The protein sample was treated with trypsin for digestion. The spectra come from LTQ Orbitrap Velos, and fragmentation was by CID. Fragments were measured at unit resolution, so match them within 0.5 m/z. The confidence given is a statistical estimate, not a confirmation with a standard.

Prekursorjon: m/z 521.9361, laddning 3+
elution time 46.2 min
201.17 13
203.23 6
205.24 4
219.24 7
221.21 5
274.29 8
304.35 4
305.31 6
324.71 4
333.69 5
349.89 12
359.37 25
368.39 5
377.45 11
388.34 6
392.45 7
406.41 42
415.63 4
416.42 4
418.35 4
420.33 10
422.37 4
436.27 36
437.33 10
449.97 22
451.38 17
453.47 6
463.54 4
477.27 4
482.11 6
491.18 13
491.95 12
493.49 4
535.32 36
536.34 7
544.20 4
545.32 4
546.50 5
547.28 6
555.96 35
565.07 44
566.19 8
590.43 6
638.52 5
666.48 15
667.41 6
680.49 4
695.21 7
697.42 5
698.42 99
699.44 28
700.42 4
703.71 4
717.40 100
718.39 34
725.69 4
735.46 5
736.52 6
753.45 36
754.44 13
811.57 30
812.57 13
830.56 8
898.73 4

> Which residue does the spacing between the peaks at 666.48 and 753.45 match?
Subtraction gives 86.97, which matches the residue mass of serine (S) (87.03).

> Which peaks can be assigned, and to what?
mz,ion
333.69,y5 2+
349.89,b3 2+
377.45,y6 2+
406.41,b1
436.27,y3
437.33,y3 13C
449.97,b5 2+
535.32,b2
536.34,b2 13C
555.96,b7-H2O 2+
565.07,b7 2+
666.48,y5
667.41,y5 13C
680.49,b3-H2O
698.42,b3
699.44,b3 13C
753.45,y6
754.44,y6 13C
811.57,b4
812.57,b4 13C
898.73,b5

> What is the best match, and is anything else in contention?
1. (itraq8)-TEYISTEFNR, probability 99%

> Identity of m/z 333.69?
At m/z 333.69 the ion is y5 2+, which denotes the last 5 residues (TEFNR), charge 2+.